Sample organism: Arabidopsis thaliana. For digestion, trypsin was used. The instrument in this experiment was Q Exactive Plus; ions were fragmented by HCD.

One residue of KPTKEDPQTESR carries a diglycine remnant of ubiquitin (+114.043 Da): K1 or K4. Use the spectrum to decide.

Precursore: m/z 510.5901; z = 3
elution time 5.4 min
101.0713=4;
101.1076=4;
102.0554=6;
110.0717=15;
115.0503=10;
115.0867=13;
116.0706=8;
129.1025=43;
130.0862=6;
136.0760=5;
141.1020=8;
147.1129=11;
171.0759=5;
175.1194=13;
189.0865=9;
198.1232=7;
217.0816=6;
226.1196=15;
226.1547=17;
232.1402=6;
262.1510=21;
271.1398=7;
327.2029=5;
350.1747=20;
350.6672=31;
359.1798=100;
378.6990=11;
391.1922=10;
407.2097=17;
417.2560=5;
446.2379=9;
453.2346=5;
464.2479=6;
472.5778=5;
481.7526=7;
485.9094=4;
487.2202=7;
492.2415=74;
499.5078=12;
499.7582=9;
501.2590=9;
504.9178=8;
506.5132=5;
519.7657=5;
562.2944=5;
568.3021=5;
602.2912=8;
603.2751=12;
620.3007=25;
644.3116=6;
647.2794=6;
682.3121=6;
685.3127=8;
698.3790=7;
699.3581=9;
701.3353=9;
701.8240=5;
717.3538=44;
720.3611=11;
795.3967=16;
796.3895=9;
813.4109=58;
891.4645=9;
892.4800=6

Ion evidence (b2 at 226.1547, b3 at 327.2029 and y11(2+) at 701.3353) fits K4, not K1. K4 carries the modification: KPTK[+114.0429]EDPQTESR.

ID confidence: 95%
Peak identities: y1 = 175.1194; y2 = 262.1510; y3 = 391.1922; y4 = 492.2415; y5 = 620.3007; y6 = 717.3538; y6(2+) = 359.1798; y11(2+) = 701.3353; b2 = 226.1547; b3 = 327.2029; b5 = 698.3790; b6 = 813.4109; b6(2+) = 407.2097; b8(2+) = 519.7657; y5-NH3 = 603.2751; y6-H2O(2+) = 350.1747; y6-NH3(2+) = 350.6672; b6-H2O = 795.3967; b6-NH3 = 796.3895; a1 = 101.1076; prec-NH3(3+) = 504.9178; internal ES-CO = 189.0865; internal PQ-CO = 198.1232; internal ES = 217.0816; internal PQ = 226.1196; internal PTK[+114.0429]ED = 685.3127; imm Q = 101.0713; imm E = 102.0554